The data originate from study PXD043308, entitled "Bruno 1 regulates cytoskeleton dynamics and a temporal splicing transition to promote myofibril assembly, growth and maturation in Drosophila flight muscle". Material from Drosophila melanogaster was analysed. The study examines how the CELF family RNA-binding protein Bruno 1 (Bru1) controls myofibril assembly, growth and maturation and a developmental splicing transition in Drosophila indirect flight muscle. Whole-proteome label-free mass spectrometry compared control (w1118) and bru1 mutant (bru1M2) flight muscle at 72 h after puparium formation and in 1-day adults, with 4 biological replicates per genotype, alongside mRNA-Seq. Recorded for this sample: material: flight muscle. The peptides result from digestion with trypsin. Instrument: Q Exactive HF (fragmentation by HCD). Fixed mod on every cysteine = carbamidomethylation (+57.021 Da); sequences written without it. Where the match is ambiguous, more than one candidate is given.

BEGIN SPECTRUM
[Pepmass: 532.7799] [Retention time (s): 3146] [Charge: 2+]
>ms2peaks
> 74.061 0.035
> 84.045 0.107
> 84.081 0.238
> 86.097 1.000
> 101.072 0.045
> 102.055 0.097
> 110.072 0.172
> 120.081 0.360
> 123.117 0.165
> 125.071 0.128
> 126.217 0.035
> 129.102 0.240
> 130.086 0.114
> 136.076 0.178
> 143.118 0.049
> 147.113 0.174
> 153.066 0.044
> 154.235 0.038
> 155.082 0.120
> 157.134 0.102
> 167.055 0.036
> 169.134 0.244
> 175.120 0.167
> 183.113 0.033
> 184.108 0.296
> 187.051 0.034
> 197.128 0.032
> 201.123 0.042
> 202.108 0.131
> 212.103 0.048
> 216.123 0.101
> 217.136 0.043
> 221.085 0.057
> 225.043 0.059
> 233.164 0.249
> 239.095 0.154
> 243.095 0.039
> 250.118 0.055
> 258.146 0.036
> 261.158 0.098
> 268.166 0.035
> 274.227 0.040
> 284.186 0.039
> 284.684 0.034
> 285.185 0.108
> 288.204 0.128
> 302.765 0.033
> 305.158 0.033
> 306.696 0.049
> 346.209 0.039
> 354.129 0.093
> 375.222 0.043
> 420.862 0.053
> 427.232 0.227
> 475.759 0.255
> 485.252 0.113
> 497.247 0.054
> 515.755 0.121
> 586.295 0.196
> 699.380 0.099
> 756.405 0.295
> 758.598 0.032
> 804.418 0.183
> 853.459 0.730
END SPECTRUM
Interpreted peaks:
ion	m/z
y1 +R	175.120
y3 +YF	485.252
y4 +T	586.295
y5 +L	699.380
y6 +G	756.405
y7 +P	853.459
y7 2+	427.232
y8 2+ +P	475.759
b2 +NP	212.103
y2-NH3	305.158
a2	184.108
PG internal	155.082
PGL internal	268.166
imm T	74.061
imm L/I	86.097
imm F	120.081
imm Y	136.076
Suggested sequence: NPPGLTYFR, near certain, 99%
Modifications: none
Chemical formula: C50H73N13O13
Precursor mass error: +0.2 ppm
Explained intensity: 50%
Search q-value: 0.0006
Species: Drosophila melanogaster